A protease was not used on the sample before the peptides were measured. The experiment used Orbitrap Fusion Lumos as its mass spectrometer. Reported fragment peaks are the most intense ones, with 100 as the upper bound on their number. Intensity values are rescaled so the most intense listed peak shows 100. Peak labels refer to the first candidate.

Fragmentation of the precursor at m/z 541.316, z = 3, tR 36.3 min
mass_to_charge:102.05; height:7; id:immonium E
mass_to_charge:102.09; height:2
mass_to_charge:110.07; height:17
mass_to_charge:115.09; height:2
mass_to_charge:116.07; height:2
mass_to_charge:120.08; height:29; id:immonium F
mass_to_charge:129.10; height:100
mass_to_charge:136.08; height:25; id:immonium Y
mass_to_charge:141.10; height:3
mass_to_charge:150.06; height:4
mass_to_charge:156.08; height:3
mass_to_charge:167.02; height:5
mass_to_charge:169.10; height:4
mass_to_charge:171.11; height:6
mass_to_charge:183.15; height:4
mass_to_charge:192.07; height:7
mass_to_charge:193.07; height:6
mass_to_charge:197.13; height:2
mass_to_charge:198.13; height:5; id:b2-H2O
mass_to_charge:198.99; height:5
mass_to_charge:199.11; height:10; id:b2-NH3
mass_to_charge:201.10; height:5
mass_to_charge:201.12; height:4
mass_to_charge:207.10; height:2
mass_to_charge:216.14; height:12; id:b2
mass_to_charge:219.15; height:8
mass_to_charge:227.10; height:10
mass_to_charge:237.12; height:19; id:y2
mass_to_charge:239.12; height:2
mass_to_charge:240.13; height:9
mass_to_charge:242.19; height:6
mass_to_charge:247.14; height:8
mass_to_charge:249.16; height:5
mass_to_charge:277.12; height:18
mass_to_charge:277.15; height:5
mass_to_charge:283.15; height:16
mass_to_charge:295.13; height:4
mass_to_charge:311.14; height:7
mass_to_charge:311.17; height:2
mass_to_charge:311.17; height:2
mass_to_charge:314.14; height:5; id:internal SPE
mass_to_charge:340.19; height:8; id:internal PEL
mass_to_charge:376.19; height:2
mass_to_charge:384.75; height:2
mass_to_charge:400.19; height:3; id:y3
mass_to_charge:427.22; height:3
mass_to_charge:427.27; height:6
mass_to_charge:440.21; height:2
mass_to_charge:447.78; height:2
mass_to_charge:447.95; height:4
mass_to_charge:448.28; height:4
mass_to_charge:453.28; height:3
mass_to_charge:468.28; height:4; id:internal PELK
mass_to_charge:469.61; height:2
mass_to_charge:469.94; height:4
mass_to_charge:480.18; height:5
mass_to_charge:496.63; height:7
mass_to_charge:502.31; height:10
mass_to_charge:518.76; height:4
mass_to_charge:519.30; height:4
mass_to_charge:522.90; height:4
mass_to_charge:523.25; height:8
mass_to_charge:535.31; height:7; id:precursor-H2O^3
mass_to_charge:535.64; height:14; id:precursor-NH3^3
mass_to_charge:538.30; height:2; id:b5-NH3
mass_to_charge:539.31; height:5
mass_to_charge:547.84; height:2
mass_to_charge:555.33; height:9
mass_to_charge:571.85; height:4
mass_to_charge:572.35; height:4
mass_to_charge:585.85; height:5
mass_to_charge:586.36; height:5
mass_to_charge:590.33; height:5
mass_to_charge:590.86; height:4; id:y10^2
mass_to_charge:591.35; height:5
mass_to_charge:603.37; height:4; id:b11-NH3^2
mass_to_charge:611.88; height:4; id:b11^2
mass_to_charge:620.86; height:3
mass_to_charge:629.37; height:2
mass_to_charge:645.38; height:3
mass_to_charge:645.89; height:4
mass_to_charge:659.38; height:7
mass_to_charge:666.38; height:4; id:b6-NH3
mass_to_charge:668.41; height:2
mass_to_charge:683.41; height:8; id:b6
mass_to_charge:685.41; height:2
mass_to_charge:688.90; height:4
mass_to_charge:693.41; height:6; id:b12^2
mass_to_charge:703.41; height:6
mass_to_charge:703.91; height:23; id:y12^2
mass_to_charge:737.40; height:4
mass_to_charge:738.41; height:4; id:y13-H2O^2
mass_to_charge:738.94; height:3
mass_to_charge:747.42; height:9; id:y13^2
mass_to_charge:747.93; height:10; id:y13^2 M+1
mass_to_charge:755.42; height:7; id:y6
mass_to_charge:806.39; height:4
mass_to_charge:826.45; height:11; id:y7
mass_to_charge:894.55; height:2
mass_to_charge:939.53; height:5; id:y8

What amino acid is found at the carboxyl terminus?
Alanine (A)

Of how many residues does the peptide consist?
Residue count: 14.

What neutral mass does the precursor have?
Take the m/z, subtract 1.00728, multiply what remains by 3, and you get 1620.926 Da.

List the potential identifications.
KSPELKIANKIYFA
Conf.: 0.99
Not ruled out: none

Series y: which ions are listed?
y2, y3, y6, y7, y8, y10, y12 and y13.

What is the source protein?
Serine protease inhibitor 3/4 isoform X1 (LOC103518206, A0A3Q0JCE8), residues 64 to 77.

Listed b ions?
b2, b6, b11 and b12.

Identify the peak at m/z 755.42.
The annotation at m/z 755.42 is y6, which stands for the last 6 residues (NKIYFA), charge 1+.